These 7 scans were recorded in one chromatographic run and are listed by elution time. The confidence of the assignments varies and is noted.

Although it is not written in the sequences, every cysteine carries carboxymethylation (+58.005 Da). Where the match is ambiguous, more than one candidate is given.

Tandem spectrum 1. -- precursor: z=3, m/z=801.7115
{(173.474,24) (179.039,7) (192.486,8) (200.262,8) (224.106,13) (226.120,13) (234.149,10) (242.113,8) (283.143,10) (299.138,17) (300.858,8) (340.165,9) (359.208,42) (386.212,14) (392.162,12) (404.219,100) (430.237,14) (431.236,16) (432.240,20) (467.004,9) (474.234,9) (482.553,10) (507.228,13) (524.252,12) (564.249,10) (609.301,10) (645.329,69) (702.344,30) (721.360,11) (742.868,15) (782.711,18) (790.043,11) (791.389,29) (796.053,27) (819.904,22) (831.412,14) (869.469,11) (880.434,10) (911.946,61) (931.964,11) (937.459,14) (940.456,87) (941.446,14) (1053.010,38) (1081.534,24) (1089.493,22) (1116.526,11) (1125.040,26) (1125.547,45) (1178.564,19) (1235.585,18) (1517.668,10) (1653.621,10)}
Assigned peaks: 234.149 [y(2) +SK]; 404.219 [y(4) +P[Oxidation]G]; 645.329 [y(7) +P[Oxidation]GA]; 609.301 [y(13)²⁺]; 742.868 [y(16)²⁺ +P[Oxidation]GP]; 791.389 [y(17)²⁺ +P]; 819.904 [y(18)²⁺ +G]; 911.946 [y(20)²⁺ +PS]; 940.456 [y(21)²⁺ +G]; 1053.010 [y(23)²⁺ +PQ]; 1081.534 [y(24)²⁺ +G]; 1125.040 [y(25)²⁺ +S]; 782.711 [y(26)³⁺ +P]; 242.113 [b(3) +GPS]; 299.138 [b(4) +G]; 524.252 [b(6) +PQ]; 386.212 [y(4)-H2O]; 1116.526 [y(25)-NH3²⁺]; 224.106 [b(3)-H2O]; 507.228 [b(6)-NH3]; 564.249 [b(7)-NH3]; 796.053 [p-NH3³⁺]; 226.120 [PQ internal]; 283.143 [GPQ internal]; 340.165 [GPQG internal]; 1125.547 [y(25)²⁺ iso1]
Likeliest peptide: GPSGPQGPSGPP[Oxidation]GPKGNSGEP[Oxidation]GAP[Oxidation]GSK
Probability correct: 35%
Other possibilities: -

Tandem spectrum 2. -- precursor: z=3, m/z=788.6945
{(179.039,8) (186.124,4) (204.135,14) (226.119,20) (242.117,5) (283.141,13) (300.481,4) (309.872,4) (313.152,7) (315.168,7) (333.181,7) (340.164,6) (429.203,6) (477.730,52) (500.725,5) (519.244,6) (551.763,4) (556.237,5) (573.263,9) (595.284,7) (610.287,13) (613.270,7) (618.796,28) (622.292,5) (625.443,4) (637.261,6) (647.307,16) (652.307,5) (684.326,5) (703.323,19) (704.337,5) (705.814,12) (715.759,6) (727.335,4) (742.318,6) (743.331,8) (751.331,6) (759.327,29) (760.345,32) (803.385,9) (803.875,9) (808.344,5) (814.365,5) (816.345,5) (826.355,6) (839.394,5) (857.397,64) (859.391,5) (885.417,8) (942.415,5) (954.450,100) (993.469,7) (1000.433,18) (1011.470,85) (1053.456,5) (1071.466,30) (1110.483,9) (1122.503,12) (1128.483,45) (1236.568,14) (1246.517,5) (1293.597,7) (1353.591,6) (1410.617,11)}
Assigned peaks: 204.135 [y(2) +GK]; 333.181 [y(3) +E]; 519.244 [y(5) +GE]; 703.323 [y(7) +PS]; 760.345 [y(8) +G]; 857.397 [y(9) +P]; 429.203 [y(9)²⁺]; 954.450 [y(10) +P]; 477.730 [y(10)²⁺]; 1011.470 [y(11) +G]; 1236.568 [y(13) +PQ]; 618.796 [y(13)²⁺]; 1293.597 [y(14) +G]; 647.307 [y(14)²⁺]; 803.385 [y(18)²⁺]; 573.263 [b(6)]; 759.327 [b(8) +GE]; 1000.433 [b(11) +P[Oxidation]GA]; 500.725 [b(11)²⁺]; 1071.466 [b(12) +A]; 1128.483 [b(13) +G]; 613.270 [b(14)²⁺ +P]; 1353.591 [b(15) +Q]; 1410.617 [b(16) +G]; 705.814 [b(16)²⁺]; 186.124 [y(2)-H2O]; 315.168 [y(3)-H2O]; 743.331 [y(8)-NH3]; 839.394 [y(9)-H2O]; 993.469 [y(11)-H2O]; 1122.503 [y(12)-NH3]; 610.287 [y(13)-NH3²⁺]; 859.391 [y(19)-NH3²⁺]; 556.237 [b(6)-NH3]; 1053.456 [b(12)-H2O]; 1110.483 [b(13)-H2O]; 226.119 [PQ internal]; 283.141 [GPQ internal]; 313.152 [P[Oxidation]GAA internal]
Likeliest peptide: GESGNKGEP[Oxidation]GAAGPQGPPGPSGEEGK
Probability correct: 70%
Other possibilities: -

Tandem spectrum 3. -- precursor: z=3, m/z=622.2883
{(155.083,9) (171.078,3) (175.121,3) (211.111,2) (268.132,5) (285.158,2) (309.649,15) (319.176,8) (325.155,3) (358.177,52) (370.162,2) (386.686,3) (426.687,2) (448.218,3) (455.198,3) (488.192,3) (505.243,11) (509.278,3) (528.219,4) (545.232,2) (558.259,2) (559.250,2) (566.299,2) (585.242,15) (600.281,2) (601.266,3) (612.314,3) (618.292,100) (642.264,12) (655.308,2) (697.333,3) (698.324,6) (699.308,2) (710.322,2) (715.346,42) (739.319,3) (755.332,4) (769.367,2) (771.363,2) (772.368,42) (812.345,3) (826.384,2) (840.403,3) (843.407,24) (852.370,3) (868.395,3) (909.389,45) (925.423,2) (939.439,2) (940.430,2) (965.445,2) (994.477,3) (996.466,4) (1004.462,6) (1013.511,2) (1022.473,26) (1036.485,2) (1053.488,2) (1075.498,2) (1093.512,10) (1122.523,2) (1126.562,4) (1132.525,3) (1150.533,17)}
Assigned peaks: 175.121 [y(1) +R]; 319.176 [y(3) +SG]; 448.218 [y(4) +E]; 505.243 [y(5) +G]; 618.292 [y(6) +P[Oxidation]]; 309.649 [y(6)²⁺]; 715.346 [y(7) +P]; 358.177 [y(7)²⁺]; 772.368 [y(8) +G]; 386.686 [y(8)²⁺]; 843.407 [y(9) +A]; 1013.511 [y(11) +GL]; 1126.562 [y(12) +P[Oxidation]]; 612.314 [y(13)²⁺ +P]; 155.083 [b(2) +GP]; 268.132 [b(3) +P[Oxidation]]; 325.155 [b(4) +G]; 585.242 [b(6) +P[Oxidation]M[Oxidation]]; 642.264 [b(7) +G]; 739.319 [b(8) +P]; 852.370 [b(9) +P[Oxidation]]; 909.389 [b(10) +G]; 1022.473 [b(11) +L]; 1093.512 [b(12) +A]; 1150.533 [b(13) +G]; 600.281 [y(6)-H2O]; 601.266 [y(6)-NH3]; 697.333 [y(7)-H2O]; 698.324 [y(7)-NH3]; 826.384 [y(9)-NH3]; 1004.462 [b(11)-H2O]; 1075.498 [b(12)-H2O]; 1132.525 [b(13)-H2O]; 994.477 [a(11)]; 171.078 [P[Oxidation]G internal]; 211.111 [PP[Oxidation] internal]; 509.278 [PP[Oxidation]GLAG internal]; 528.219 [PP[Oxidation]GP[Oxidation]M[Oxidation] internal]
Likeliest peptide: GPP[Oxidation]GP[Oxidation]M[Oxidation]GPP[Oxidation]GLAGPP[Oxidation]GESGR
Probability correct: 70%
Other possibilities: -

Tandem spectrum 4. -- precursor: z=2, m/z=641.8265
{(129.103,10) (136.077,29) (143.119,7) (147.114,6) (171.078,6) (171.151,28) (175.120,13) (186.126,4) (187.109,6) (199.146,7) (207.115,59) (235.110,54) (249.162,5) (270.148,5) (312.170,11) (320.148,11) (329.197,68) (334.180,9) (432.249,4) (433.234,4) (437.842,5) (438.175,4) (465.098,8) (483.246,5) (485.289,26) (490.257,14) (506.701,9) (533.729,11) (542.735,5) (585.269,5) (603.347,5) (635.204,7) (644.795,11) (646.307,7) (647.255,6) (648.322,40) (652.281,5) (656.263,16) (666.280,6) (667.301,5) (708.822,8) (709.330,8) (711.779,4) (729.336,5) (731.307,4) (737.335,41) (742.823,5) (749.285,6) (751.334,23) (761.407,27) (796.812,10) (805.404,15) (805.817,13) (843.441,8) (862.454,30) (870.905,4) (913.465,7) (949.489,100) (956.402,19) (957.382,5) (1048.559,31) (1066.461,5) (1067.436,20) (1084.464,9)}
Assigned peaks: 175.120 [y(1) +R]; 329.197 [y(3) +PG]; 485.289 [y(5) +GV]; 648.322 [y(6) +M[Dioxidation]]; 761.407 [y(7) +L]; 862.454 [y(8) +T]; 949.489 [y(9) +S]; 1048.559 [y(10) +V]; 235.110 [b(2) +AY]; 334.180 [b(3) +V]; 312.170 [y(3)-NH3]; 207.115 [a(2)]; 187.109 [VS internal]; 136.077 [imm(Y)]
Likeliest peptide: AYVSTLM[Dioxidation]GVPGR
Probability correct: 90%
Other possibilities: -
Precursor mass error: -0.2 ppm

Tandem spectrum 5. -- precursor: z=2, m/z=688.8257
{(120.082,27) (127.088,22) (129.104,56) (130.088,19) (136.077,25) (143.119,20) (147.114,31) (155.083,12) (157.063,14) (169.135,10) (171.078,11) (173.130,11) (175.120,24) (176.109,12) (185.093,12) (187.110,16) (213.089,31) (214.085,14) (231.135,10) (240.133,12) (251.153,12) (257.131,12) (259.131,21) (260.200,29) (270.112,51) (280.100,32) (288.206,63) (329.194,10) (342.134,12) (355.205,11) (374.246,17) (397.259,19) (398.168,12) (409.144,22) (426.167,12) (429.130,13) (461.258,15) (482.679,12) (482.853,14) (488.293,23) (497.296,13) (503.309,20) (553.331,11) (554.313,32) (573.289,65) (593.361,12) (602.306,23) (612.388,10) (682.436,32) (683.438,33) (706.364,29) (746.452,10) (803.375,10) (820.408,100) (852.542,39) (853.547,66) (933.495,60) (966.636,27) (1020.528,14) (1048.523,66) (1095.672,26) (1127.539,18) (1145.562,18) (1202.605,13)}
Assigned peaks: 147.114 [y(1) +K]; 260.200 [y(2) +L]; 374.246 [y(3) +N]; 488.293 [y(4) +N]; 706.364 [y(5) +W[Dioxidation]]; 820.408 [y(6) +N]; 933.495 [y(7) +L]; 1048.523 [y(8) +D]; 573.289 [y(9)²⁺ +P]; 1202.605 [y(10) +G]; 129.104 [y(1)-H2O]; 130.088 [y(1)-NH3]; 803.375 [y(6)-NH3]; 157.063 [b(2)-H2O]; 214.085 [b(3)-H2O]; 426.167 [b(5)-H2O]; 270.112 [GPD internal]
Likeliest peptide: SSGPDLNW[Dioxidation]NNLK
Probability correct: 90%
Other possibilities: -
Precursor mass error: +0.0 ppm

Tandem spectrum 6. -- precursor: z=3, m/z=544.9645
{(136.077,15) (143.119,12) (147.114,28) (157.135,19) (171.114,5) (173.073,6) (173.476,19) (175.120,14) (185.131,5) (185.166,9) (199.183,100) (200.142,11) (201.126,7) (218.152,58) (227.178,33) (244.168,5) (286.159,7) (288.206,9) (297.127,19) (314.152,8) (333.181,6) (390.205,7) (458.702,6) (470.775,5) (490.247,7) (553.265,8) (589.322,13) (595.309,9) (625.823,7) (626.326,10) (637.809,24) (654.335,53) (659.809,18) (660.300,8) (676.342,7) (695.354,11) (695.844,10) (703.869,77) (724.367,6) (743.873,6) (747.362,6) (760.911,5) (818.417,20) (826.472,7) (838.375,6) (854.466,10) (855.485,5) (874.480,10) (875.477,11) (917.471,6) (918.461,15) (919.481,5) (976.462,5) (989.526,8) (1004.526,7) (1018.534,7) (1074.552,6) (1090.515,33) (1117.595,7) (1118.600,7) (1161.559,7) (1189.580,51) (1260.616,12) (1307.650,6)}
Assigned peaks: 147.114 [y(1) +K]; 218.152 [y(2) +A]; 333.181 [y(3) +D]; 390.205 [y(4) +G]; 553.265 [y(5) +Y]; 818.417 [y(8) +PPA]; 625.823 [y(11)²⁺ +LM[Dioxidation]R]; 1307.650 [y(12) +G]; 654.335 [y(12)²⁺]; 703.869 [y(13)²⁺ +V]; 227.178 [b(2) +LI]; 200.142 [y(2)-H2O]; 201.126 [y(2)-NH3]; 695.354 [y(13)-NH3²⁺]; 199.183 [a(2)]; 143.119 [GL-CO internal]; 171.114 [GL internal]; 490.247 [GLM[Dioxidation]R internal]; 136.077 [imm(Y)]; 626.326 [y(11)²⁺ iso1]
Likeliest peptide: LIVGLM[Dioxidation]RPPAYGDAK
Probability correct: 85%
Other possibilities: -
Precursor mass error: +0.7 ppm

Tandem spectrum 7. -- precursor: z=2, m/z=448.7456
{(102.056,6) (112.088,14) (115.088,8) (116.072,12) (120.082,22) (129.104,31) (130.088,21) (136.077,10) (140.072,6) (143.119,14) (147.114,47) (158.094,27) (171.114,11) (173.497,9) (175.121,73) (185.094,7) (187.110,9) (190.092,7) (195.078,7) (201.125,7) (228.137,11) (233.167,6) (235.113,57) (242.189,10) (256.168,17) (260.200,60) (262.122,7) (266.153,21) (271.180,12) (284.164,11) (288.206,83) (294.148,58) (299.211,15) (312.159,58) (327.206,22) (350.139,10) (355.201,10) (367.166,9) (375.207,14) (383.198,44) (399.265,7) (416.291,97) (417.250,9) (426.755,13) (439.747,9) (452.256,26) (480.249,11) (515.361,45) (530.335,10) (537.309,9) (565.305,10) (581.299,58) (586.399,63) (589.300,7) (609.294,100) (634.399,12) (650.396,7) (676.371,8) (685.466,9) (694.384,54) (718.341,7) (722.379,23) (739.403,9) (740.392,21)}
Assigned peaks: 175.121 [y(1) +R]; 288.206 [y(2) +L]; 417.250 [y(3) +Q[Deamidated]]; 383.198 [b(4)]; 480.249 [b(5) +P]; 609.294 [b(6) +Q[Deamidated]]; 722.379 [b(7) +L]; 158.094 [y(1)-NH3]; 271.180 [y(2)-NH3]; 171.114 [a(2)]; 355.201 [a(4)]; 452.256 [a(5)]; 581.299 [a(6)]; 694.384 [a(7)]; 439.747 [p-H2O²⁺]; 112.088 [imm(R-NH3)]
Likeliest peptide: TPPSPQ[Deamidated]LR
Probability correct: 50%
Other possibilities: -

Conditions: The biological source of the sample is Sus scrofa. Digestion protease: trypsin. These spectra were measured on Orbitrap Fusion.